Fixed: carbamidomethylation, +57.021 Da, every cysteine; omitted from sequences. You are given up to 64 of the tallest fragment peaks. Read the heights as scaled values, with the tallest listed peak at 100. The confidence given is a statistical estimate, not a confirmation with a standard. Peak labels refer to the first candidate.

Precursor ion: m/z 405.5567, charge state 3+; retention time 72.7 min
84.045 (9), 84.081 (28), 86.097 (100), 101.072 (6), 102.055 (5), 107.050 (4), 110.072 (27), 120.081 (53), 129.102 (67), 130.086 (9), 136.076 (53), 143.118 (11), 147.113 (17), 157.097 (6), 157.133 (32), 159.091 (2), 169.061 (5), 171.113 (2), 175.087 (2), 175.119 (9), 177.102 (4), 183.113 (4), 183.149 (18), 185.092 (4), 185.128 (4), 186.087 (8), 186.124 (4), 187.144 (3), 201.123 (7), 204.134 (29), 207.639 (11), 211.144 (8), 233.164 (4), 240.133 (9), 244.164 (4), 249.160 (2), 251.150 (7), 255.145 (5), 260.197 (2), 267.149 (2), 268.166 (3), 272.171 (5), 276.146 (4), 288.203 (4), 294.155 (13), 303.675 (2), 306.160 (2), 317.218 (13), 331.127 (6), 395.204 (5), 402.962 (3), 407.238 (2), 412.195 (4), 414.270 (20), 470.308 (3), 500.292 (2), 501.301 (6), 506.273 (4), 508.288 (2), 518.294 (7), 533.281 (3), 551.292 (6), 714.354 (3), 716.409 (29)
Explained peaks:
y1+ +K: 147.113
y2+ +G: 204.134
y3+ +L: 317.218
y4+ +P: 414.270
y4++: 207.639
y5+ +S: 501.301
b2+ +GV: 157.097
b3+ +H: 294.155
b4+ +L: 407.238
b6+ +SG: 551.292
b6++: 276.146
b7+ +Y: 714.354
y1-NH3+: 130.086
y2-H2O+: 186.124
b6-H2O+: 533.281
b6-H2O++: 267.149
a2+: 129.102
internal LG-CO: 143.118
internal LG: 171.113
internal LS-H2O: 183.113
internal PL-CO: 183.149
internal SP: 185.092
internal LS: 201.123
internal PL: 211.144
internal HL: 251.150
internal PLG: 268.166
internal HLSG: 395.204
imm K-NH3: 84.081
imm L/I: 86.097
imm H: 110.072
imm Y: 136.076
Rank 1: GVHLSGYSPLGK - almost certain, 99%
Chemical formula: C55H87N15O16
Calculated mass: 1213.6455 Da
Precursor error: +2.3 ppm
Matched intensity: 67%
Cleavages seen: 9 of 11
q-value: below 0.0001
Observed mass: 1213.648 Da

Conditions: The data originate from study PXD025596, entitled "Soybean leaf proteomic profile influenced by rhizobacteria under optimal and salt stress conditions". The analysed material came from Glycine max. Soybean seeds were inoculated with the rhizobacteria Rhizobium sp. SL42, Hydrogenophaga sp. SL48, or both, with or without Bradyrhizobium japonicum, and grown under optimal or 150 mM NaCl conditions. Leaf proteomes were compared between inoculated and control plants to study growth promotion and salt stress responses. Recorded for this sample: material: leaf; setting: growth chamber, vermiculite; time: 28 days after planting. Digestion protease: trypsin. Which instrument? Q Exactive HF.